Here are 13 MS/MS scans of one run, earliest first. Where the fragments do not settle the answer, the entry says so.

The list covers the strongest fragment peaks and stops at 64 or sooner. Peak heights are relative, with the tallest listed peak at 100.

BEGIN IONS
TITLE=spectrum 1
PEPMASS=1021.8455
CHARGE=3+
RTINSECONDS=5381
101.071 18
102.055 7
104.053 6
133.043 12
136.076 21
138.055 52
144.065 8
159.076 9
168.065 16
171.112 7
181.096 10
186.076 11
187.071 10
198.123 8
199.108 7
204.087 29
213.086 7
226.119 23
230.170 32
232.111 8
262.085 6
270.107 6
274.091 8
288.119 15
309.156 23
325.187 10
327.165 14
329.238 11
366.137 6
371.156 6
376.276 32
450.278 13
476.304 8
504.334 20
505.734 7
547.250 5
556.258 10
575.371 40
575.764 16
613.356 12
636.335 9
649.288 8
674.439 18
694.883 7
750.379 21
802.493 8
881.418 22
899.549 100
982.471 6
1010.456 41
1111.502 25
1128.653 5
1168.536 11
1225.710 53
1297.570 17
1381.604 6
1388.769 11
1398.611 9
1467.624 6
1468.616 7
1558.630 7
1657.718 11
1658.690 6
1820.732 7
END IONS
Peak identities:
  376.276 y1 +K(+229.16)
  504.334 y2 +Q
  575.371 y3 +A
  674.439 y4 +V
  802.493 y5 +Q
  899.549 y6 +P
  450.278 y6^2
  1128.653 y8 +TQ
  329.238 b1 +(+229.16)-V
  476.304 b2 +F
  636.335 b3 +C(+57.02)
  750.379 b4 +N
  881.418 b5 +M
  1010.456 b6 +E
  1111.502 b7 +T
  1168.536 b8 +G
  1297.570 b9 +E
  1398.611 b10 +T
  1558.630 b11 +C(+57.02)
  1657.718 b12 +V
  1381.604 b10-17
  982.471 a6
  159.076 int(TG)
  171.112 int(VA)
  187.071 int(GE)
  198.123 int(QP-28)
  226.119 int(QP)
  262.085 int(TC(+57.02))
  270.107 int(ETG-18)
  288.119 int(ETG)
  309.156 int(TQP-18)
  325.187 int(PQV)
  327.165 int(TQP)
  101.071 immonium Q
  102.055 immonium E
  104.053 immonium M
  133.043 immonium C(cam)
  136.076 immonium Y
  230.170 whole tag
Rank 1: (+229.16)-VFC(+57.02)NMETGETC(+57.02)VYP(+15.99)TQPQVAQK(+229.16) isolated at M+2
Certainty: probable, 90%
Precursor neutral mass: 3062.515 Da (M+2 peak) | Order not shown by the fragments: Y13-P14, T15-Q16

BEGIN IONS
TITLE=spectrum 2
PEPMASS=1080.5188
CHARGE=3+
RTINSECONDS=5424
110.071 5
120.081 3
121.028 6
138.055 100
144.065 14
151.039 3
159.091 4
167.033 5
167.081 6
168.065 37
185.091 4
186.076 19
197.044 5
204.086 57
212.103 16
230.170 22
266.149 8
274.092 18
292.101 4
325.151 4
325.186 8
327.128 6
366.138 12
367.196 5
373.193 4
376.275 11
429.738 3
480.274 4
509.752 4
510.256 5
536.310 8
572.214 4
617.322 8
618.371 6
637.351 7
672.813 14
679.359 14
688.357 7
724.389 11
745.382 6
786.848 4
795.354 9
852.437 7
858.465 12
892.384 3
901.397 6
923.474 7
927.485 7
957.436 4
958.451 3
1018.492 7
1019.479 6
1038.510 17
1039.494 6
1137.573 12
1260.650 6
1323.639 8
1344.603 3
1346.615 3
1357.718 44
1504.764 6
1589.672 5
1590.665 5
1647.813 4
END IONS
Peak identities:
  376.275 y1 +K(+229.16)
  536.310 y2 +C(+57.02)
  637.351 y3 +T
  724.389 y4 +S
  852.437 y5 +Q
  923.474 y6 +A
  1038.510 y7 +D
  1137.573 y8 +V
  1323.639 y9 +W
  1647.813 y12 +PNL
  480.274 b2 +(+229.16)-YS
  617.322 b3 +H
  688.357 b4 +A
  745.382 b5 +G
  373.193 b5^2
  858.465 b6 +I
  429.738 b6^2
  1018.492 b7 +C(+57.02)
  509.752 b7^2
  1344.603 b10 +PND
  672.813 b10^2
  1589.672 b12 +MN
  795.354 b12^2
  957.436 b15^2 +PNL
  786.848 b12-17^2
  892.384 b14-17^2
  325.186 int(PNL)
  327.128 int(PND)
  572.214 int(PNDMN)
  110.071 immonium H
  159.091 immonium W
  230.170 whole tag
  510.256 b7^2 M+1
  1590.665 b12 M+1
Rank 1: (+229.16)-YSHAGIC(+57.02)PNDMNPNLWVDAQSTC(+57.02)K(+229.16) isolated at M+3
Certainty: secure, 98%
Precursor neutral mass: 3238.535 Da (M+3 peak) | Order not shown by the fragments: Y1-S2, P8-D10, M11-N12, P13-L15

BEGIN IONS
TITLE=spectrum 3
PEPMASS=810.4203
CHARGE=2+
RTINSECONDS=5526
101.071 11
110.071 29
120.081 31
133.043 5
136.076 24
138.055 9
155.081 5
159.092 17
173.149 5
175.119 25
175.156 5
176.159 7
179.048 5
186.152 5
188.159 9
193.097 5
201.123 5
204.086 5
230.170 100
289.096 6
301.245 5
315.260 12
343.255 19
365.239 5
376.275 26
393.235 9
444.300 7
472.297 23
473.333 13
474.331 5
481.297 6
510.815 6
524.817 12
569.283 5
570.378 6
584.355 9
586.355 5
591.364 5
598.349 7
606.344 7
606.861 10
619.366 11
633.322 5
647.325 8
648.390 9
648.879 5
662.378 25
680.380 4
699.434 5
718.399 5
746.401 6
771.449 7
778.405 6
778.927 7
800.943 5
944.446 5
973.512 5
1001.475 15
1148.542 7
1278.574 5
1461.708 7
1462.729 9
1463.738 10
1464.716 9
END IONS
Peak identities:
  175.119 y1 +R
  647.325 y5
  1001.475 y9
  1148.542 y10 +F
  343.255 b1 +(+229.16)-L
  472.297 b2 +E
  619.366 b3 +F
  973.512 b7
  315.260 a1
  444.300 a2
  591.364 a3
  101.071 immonium Q
  120.081 immonium F
  159.092 immonium W
  230.170 whole tag
Rank 1: (+229.16)-LEFPGAEGQWTR
Certainty: uncertain, 60%
Precursor neutral mass: 1618.826 Da

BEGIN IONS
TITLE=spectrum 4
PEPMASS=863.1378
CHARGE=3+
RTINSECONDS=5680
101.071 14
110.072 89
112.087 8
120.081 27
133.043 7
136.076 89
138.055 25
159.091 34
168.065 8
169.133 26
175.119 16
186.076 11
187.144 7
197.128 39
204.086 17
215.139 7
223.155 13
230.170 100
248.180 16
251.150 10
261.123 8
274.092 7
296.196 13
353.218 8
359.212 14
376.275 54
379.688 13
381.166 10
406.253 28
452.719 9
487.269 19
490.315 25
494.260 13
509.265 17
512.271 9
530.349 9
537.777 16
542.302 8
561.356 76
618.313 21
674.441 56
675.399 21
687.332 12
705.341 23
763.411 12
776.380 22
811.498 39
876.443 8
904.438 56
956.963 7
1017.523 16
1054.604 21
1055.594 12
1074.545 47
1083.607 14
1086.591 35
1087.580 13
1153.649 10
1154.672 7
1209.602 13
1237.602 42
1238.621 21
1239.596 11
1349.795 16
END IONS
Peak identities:
  376.275 y1 +K(+229.16)
  490.315 y2 +N
  561.356 y3 +A
  674.441 y4 +I
  811.498 y5 +H
  406.253 y5^2
  1054.604 y7 +GW
  1349.795 y10 +PVV
  675.399 y10^2
  359.212 b1 +(+229.16)-E
  487.269 b3 +GA
  618.313 b4 +M
  705.341 b5 +S
  776.380 b6 +A
  904.438 b7 +Q
  1017.523 b8 +L
  1074.545 b9 +G
  1237.602 b10 +Y
  687.332 b5-18
  876.443 a7
  169.133 int(PV-28)
  197.128 int(PV)
  223.155 int(HI-28)
  251.150 int(HI)
  261.123 int(YP)
  296.196 int(PVV)
  353.218 int(PVVG)
  381.166 int(GWH)
  101.071 immonium Q
  110.072 immonium H
  136.076 immonium Y
  159.091 immonium W
  230.170 whole tag
Rank 1: (+229.16)-EGAMSAQLGYPVVGWHIANK(+229.16) isolated at M+1
Certainty: secure, 99%
Precursor neutral mass: 2586.392 Da (M+1 peak) | Order not shown by the fragments: G2-A3, P11-V13, G14-W15

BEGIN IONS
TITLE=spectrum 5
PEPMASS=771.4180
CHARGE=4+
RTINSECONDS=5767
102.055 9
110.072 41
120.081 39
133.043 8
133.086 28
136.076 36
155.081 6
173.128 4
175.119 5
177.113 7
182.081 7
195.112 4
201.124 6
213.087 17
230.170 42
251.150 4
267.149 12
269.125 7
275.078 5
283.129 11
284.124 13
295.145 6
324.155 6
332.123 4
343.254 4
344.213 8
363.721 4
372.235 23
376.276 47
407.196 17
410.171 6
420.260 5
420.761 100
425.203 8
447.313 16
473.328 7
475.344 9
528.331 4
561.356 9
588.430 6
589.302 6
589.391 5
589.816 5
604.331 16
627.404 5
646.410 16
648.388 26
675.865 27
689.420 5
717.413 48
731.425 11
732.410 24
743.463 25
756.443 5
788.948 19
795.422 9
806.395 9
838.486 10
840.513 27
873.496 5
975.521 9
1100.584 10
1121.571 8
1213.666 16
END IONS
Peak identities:
  376.276 y1 +K(+229.16)
  475.344 y2 +V
  589.391 y3 +N
  646.410 y4 +G
  743.463 y5 +P
  372.235 y5^2
  840.513 y6 +P
  420.761 y6^2
  343.254 b1 +(+229.16)-L
  528.331 b3 +QG
  627.404 b4 +V
  756.443 b5 +E
  1100.584 b8 +ETN
  1213.666 b9 +I
  675.865 b10^2 +H
  732.410 b11^2 +L
  788.948 b12^2 +L
  838.486 b13^2 +V
  975.521 b15^2 +C(+57.02)N
  1121.571 b17^2 +YE
  363.721 y5-17^2
  155.081 int(PG)
  195.112 int(PP)
  251.150 int(IH)
  269.125 int(PGN)
  324.155 int(EPP)
  102.055 immonium E
  110.072 immonium H
  133.043 immonium C(cam)
  136.076 immonium Y
  230.170 whole tag
Rank 1: (+229.16)-LQGVEETNIHLLVC(+57.02)NYEPPGNVK(+229.16) isolated at M+1
Certainty: secure, 99%
Precursor neutral mass: 3081.643 Da (M+1 peak) | Order not shown by the fragments: Q2-G3, E6-N8, C14-N15, Y16-E17

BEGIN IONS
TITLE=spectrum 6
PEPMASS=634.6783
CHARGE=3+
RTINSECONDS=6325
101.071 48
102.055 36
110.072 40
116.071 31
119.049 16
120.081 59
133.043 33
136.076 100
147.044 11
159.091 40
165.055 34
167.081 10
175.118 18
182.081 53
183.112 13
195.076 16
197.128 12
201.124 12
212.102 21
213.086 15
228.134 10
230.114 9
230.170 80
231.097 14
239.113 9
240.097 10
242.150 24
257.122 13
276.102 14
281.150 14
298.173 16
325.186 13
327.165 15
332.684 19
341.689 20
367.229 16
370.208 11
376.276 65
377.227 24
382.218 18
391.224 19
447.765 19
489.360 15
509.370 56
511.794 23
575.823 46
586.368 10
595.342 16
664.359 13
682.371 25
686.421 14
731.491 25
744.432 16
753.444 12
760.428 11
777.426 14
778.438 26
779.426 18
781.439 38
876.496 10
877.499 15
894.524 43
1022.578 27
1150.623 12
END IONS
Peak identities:
  182.081 y1 +Y
  281.150 y2 +V
  367.229 b1 +(+229.16)-H
  595.342 b3 +LD
  298.173 b3^2
  682.371 b4 +S
  341.689 b4^2
  781.439 b5 +V
  391.224 b5^2
  894.524 b6 +L
  447.765 b6^2
  1022.578 b7 +Q
  511.794 b7^2
  575.823 b8^2 +Q
  664.359 b4-18
  332.684 b4-18^2
  382.218 b5-18^2
  753.444 a5
  370.208 int(LQQ)
  101.071 immonium Q
  102.055 immonium E
  110.072 immonium H
  136.076 immonium Y
  230.170 whole tag
Rank 1: (+229.16)-HLDSVLQQLQTEVY
Certainty: secure, 99%
Precursor neutral mass: 1901.013 Da | Peptide ends: one end was not made by the enzyme | Order not shown by the fragments: L2-D3, L9-E12

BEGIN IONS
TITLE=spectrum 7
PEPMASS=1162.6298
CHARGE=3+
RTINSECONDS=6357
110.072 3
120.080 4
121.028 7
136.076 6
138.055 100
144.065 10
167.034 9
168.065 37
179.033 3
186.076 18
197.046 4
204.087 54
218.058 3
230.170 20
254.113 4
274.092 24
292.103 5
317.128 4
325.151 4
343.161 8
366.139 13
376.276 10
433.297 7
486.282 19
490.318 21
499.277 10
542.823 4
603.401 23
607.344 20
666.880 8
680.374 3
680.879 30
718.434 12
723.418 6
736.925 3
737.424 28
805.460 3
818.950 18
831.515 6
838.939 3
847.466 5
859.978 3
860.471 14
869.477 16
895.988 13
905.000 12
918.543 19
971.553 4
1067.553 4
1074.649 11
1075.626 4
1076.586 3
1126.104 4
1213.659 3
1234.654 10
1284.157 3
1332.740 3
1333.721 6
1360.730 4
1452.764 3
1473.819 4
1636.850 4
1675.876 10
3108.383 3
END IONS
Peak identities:
  376.276 y1 +K(+229.16)
  433.297 y2 +G
  490.318 y3 +G
  603.401 y4 +I
  718.434 y5 +D
  831.515 y6 +L
  918.543 y7 +S
  1074.649 y9 +GV
  1234.654 y10 +C(+57.02)
  1333.721 y11 +V
  1675.876 y15
  499.277 b3 +(+229.16)-GPD
  971.553 b5 +K(+229.16)D
  486.282 b5^2
  542.823 b6^2 +I
  1213.659 b7 +E
  607.344 b7^2
  1360.730 b8 +F
  680.879 b8^2
  1473.819 b9 +I
  737.424 b9^2
  818.950 b10^2 +Y
  869.477 b11^2 +T
  905.000 b12^2 +A
  860.471 b11-18^2
  895.988 b12-18^2
  1067.553 b16-17^2
  218.058 int(C(+57.02)G)
  317.128 int(VC(+57.02)G)
  343.161 int(APSS)
  120.080 immonium F
  136.076 immonium Y
  230.170 whole tag
Rank 1: (+229.16)-GPDK(+229.16)DIEFIYTAPSSAVC(+57.02)GVSLDIGGK(+229.16) isolated at M+2
Certainty: secure, 99%
Precursor neutral mass: 3484.868 Da (M+2 peak) | Order not shown by the fragments: G1-D3, K4-D5, P13-A16, G19-V20

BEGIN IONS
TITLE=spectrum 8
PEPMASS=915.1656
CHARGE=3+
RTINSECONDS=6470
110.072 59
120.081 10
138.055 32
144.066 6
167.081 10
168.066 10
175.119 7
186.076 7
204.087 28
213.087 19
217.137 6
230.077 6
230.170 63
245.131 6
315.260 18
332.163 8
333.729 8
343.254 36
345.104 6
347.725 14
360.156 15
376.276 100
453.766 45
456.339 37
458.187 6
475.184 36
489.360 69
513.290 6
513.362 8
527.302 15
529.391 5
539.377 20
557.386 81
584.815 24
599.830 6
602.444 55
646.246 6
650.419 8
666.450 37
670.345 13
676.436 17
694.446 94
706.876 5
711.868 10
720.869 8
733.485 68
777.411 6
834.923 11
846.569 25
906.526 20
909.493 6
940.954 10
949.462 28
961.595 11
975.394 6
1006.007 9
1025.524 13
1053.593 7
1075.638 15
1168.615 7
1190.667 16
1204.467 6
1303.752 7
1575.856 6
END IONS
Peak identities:
  376.276 y1 +K(+229.16)
  489.360 y2 +I
  602.444 y3 +L
  733.485 y4 +M
  846.569 y5 +I
  961.595 y6 +D
  1075.638 y7 +N
  1190.667 y8 +D
  1303.752 y9 +L
  1575.856 y12 +GNT
  1025.524 y16^2
  343.254 b1 +(+229.16)-I
  456.339 b2 +I
  557.386 b3 +T
  694.446 b4 +H
  347.725 b4^2
  906.526 b6 +PN(+0.98)
  453.766 b6^2
  1053.593 b7 +F
  527.302 b7^2
  1168.615 b8 +N(+0.98)
  584.815 b8^2
  670.345 b10^2 +GN
  720.869 b11^2 +T
  777.411 b12^2 +L
  834.923 b13^2 +D
  949.462 b15^2 +ND
  1006.007 b16^2 +I
  539.377 b3-18
  676.436 b4-18
  711.868 b11-18^2
  940.954 b15-17^2
  315.260 a1
  529.391 a3
  666.450 a4
  909.493 prec-17^3
  213.087 int(PN(+0.98))
  217.137 int(IM-28)
  230.077 int(DN)
  245.131 int(IM)
  345.104 int(DND)
  360.156 int(PN(+0.98)F)
  458.187 int(LDND)
  475.184 int(PN(+0.98)FN(+0.98))
  646.246 int(PN(+0.98)FN(+0.98)GN)
  110.072 immonium H
  120.081 immonium F
  230.170 whole tag
Rank 1: (+229.16)-IITHPN(+0.98)FN(+0.98)GNTLDNDIMLIK(+229.16)
Certainty: secure, 98%
Precursor neutral mass: 2742.475 Da | Order not shown by the fragments: P5-N6, G9-N10

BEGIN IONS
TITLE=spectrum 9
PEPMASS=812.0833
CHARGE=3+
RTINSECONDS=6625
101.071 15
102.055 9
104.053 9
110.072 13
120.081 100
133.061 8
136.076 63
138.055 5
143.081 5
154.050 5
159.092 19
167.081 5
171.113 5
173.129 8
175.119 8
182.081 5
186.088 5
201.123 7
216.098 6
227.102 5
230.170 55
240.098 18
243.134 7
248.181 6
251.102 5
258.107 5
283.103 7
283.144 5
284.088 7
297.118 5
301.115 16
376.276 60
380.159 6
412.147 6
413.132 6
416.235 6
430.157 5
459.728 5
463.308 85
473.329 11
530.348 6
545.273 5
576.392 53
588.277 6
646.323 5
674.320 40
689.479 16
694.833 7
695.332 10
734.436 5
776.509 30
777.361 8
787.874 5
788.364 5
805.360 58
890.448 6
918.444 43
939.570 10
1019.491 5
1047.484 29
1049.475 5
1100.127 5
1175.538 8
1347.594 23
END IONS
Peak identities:
  376.276 y1 +K(+229.16)
  463.308 y2 +S
  576.392 y3 +L
  689.479 y4 +L
  776.509 y5 +S
  939.570 y6 +Y
  416.235 b2 +(+229.16)-GE
  545.273 b3 +E
  674.320 b4 +E
  805.360 b5 +M
  918.444 b6 +L
  1047.484 b7 +E
  1175.538 b8 +Q
  1347.594 b10 +GD
  646.323 a4
  777.361 a5
  890.448 a6
  1019.491 a7
  173.129 int(SL-28)
  186.088 int(QG)
  201.123 int(SL)
  240.098 int(EQ-18)
  243.134 int(LE)
  251.102 int(YS)
  258.107 int(EQ)
  301.115 int(QGD)
  430.157 int(EQGD)
  101.071 immonium Q
  102.055 immonium E
  104.053 immonium M
  120.081 immonium F
  136.076 immonium Y
  230.170 whole tag
Rank 1: (+229.16)-GEEEMLEQGDFYSLLSK(+229.16) isolated at M+1
Certainty: secure, 99%
Precursor neutral mass: 2433.228 Da (M+1 peak) | Order not shown by the fragments: G1-E2, G9-D10

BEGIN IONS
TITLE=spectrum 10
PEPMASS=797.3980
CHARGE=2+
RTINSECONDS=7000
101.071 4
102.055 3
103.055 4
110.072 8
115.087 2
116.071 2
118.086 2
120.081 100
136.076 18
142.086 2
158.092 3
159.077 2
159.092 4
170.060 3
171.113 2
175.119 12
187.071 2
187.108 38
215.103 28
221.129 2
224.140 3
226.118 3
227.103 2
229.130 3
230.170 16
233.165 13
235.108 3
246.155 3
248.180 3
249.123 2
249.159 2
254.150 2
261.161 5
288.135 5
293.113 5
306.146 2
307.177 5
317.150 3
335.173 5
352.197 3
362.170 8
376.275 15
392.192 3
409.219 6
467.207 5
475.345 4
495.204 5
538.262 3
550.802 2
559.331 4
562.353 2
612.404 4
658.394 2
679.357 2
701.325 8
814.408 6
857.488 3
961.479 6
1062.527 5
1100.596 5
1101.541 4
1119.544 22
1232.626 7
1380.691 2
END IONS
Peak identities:
  175.119 y1 +R
  246.155 y2 +A
  409.219 y3 +Y
  538.262 y4 +E
  701.325 y5 +Y
  814.408 y6 +L
  961.479 y7 +F
  1062.527 y8 +T
  1119.544 y9 +G
  1232.626 y10 +L
  215.103 b2 +DV
  362.170 b3 +F
  158.092 y1-17
  229.130 y2-17
  392.192 y3-17
  1101.541 y9-18
  187.108 a2
  159.077 int(GT)
  171.113 int(LG)
  221.129 int(TF-28)
  233.165 int(FL-28)
  235.108 int(YA)
  249.123 int(TF)
  261.161 int(FL)
  288.135 int(GTF-18)
  293.113 int(YE)
  306.146 int(GTF)
  102.055 immonium E
  120.081 immonium F
  136.076 immonium Y
Rank 1: DVFLGTFLYEYAR
Certainty: secure, 99%
Precursor neutral mass: 1592.781 Da | Order not shown by the fragments: D1-V2

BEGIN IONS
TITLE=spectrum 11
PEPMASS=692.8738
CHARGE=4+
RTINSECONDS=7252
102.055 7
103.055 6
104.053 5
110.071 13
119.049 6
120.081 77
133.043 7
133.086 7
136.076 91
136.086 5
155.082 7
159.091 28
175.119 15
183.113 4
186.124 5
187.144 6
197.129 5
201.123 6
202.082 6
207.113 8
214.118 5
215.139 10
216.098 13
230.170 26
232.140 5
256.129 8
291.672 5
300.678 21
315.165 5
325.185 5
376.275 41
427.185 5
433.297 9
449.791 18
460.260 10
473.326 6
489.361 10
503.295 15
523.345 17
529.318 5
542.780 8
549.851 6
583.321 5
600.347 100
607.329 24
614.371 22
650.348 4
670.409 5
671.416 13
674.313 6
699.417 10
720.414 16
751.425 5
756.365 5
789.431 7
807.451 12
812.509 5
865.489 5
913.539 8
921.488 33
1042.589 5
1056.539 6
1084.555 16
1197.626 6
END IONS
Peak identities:
  175.119 y1 +R
  232.140 y2 +G
  503.295 y5 +GTL
  600.347 y6 +P
  300.678 y6^2
  699.417 y7 +V
  812.509 y8 +L
  913.539 y9 +T
  460.260 b2 +(+229.16)-TE
  607.329 b3 +F
  720.414 b4 +L
  807.451 b5 +S
  921.488 b6 +N
  1084.555 b7 +Y
  1197.626 b8 +L
  583.321 y6-17
  291.672 y6-18^2
  789.431 b5-18
  155.082 int(PG)
  183.113 int(LS-18)
  186.124 int(NV-28)
  187.144 int(LT-28)
  197.129 int(VP)
  201.123 int(LS)
  202.082 int(SN)
  214.118 int(NV)
  215.139 int(LT)
  216.098 int(TN)
  256.129 int(PGT)
  315.165 int(LSN)
  102.055 immonium E
  120.081 immonium F
  136.076 immonium Y
  230.170 whole tag
Rank 1: (+229.16)-TEFLSNYLTNVDDITLVPGTLGR isolated at M+1
Certainty: secure, 98%
Precursor neutral mass: 2767.466 Da (M+1 peak) | Order not shown by the fragments: T1-E2, T9-I14, G19-L21

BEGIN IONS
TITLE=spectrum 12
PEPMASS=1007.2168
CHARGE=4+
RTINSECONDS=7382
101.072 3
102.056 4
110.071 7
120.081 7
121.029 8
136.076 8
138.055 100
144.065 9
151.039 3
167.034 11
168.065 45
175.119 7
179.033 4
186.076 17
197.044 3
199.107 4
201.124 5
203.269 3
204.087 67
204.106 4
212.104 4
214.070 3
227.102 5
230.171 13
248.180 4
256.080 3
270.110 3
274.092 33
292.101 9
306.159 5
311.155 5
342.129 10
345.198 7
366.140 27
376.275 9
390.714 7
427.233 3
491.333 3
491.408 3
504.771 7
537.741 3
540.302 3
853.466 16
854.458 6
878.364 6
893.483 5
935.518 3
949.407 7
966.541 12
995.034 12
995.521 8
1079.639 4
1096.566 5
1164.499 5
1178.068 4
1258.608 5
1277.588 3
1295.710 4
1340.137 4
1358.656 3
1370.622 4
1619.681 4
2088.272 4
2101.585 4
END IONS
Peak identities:
  175.119 y1 +R
  306.159 y2 +M
  878.364 y7
  949.407 y8 +A
  1164.499 y10 +SQ
  1277.588 y11 +L
  540.302 b2 +(+229.16)-YF
  853.466 b5 +LAE
  966.541 b6 +L
  1079.639 b7 +L
  1295.710 b9 +SE
  101.072 immonium Q
  102.056 immonium E
  120.081 immonium F
  136.076 immonium Y
  230.171 whole tag
Rank 1: (+229.16)-YFLAELLSEPNQTEN(+0.98)DALEPEDLSQAAEQDEMR
Certainty: outside chance, 35%
Other contenders: (+229.16)-YFLAELLSEPN(+0.98)QTENDALEPEDLSQAAEQDEMR (outside chance, 35%); (+229.16)-YFLAELLSEPNQ(+0.98)TENDALEPEDLSQAAEQDEMR (outside chance, 10%); (+229.16)-YFLAELLSEPNQTENDALEPEDLSQAAEQDEMR isolated at M+1 (outside chance, 10%)
The 1 Da shift has two readings: isotope or deamidation.
Precursor neutral mass: 4024.838 Da

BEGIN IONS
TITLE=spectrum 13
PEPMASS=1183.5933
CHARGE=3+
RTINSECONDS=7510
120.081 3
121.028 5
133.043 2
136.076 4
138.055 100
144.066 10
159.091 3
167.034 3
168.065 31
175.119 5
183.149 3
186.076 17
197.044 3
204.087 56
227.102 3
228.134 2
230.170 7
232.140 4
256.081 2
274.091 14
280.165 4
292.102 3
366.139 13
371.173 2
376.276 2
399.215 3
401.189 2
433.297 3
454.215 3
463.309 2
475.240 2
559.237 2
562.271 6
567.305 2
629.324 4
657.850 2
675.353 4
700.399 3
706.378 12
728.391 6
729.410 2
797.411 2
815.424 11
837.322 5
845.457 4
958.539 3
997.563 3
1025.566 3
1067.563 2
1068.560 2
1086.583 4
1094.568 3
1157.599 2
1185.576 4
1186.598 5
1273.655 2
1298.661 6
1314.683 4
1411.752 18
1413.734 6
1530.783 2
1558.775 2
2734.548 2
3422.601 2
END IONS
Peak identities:
  175.119 y1 +R
  232.140 y2 +G
  475.240 y4 +GW
  562.271 y5 +S
  675.353 y6 +I
  845.457 y8 +GL
  958.539 y9 +L
  1086.583 y11 +GA
  1314.683 y13 +PM
  657.850 y13^2
  1411.752 y14 +P
  706.378 y14^2
  629.324 b4
  728.391 b5 +V
  815.424 b6 +S
  1025.566 b8 +PI
  1185.576 b9 +C(+57.02)
  1298.661 b10 +L
  401.189 y3-17
  797.411 b6-18
  700.399 a5
  997.563 a8
  1157.599 a9
  371.173 int(PIC(+57.02))
  133.043 immonium C(cam)
  136.076 immonium Y
  159.091 immonium W
  230.170 whole tag
Rank 1: (+229.16)-MGPNVSPIC(+57.02)LPGTSSEYDPPMGALGLISGWGR isolated at M+3
Certainty: probable, 90%
Precursor neutral mass: 3547.758 Da (M+3 peak) | Order not shown by the fragments: M1-N4, P7-I8, P11-D18, P20-M21, G22-A23, G25-L26, G29-W30

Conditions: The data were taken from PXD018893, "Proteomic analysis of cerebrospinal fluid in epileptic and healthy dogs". The sample under study is from Canis lupus familiaris. Recorded for this sample: material: cerebrospinal fluid. Proteins were subjected to digestion with trypsin. The instrument in this experiment was Q Exactive Plus.